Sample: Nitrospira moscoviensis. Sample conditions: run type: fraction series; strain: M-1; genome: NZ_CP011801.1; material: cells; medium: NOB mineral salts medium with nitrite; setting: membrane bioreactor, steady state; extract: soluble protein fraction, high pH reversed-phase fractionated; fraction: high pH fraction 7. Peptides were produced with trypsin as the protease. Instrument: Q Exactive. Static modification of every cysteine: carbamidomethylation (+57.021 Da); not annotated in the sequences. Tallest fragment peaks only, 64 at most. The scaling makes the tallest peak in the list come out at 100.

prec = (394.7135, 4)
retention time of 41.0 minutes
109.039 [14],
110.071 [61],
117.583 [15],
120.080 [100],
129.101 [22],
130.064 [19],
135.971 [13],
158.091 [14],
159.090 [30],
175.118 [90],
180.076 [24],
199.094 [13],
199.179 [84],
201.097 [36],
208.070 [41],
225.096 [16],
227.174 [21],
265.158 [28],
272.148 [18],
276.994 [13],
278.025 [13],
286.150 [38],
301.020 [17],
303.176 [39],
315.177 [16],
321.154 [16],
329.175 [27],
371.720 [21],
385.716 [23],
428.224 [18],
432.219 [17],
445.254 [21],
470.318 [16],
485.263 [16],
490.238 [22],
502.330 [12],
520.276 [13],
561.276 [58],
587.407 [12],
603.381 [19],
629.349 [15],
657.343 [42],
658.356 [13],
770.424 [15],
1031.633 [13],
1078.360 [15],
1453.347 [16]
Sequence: ATHPLHLFINEQR
How sure: fairly high
Mods: none; Chemical formula: C71H110N22O19; Precursor mass error: -4.3 ppm; Backbone bonds with an ion: 5 of 12; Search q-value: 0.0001; Source protein: Uncharacterized protein (NITMOv2_2498, A0A0K2GD89); Position in protein: 35-47
Ions assigned: 175.12 is y1 | 303.18 is y2 | 432.22 is y3 | 657.34 is b6 | 329.18 is b6²⁺ | 770.42 is b7 | 385.72 is b7²⁺ | 158.09 is y1-NH3 | 286.15 is y2-NH3 | 629.35 is a6 | 110.07 is Imm-H | 120.08 is Imm-F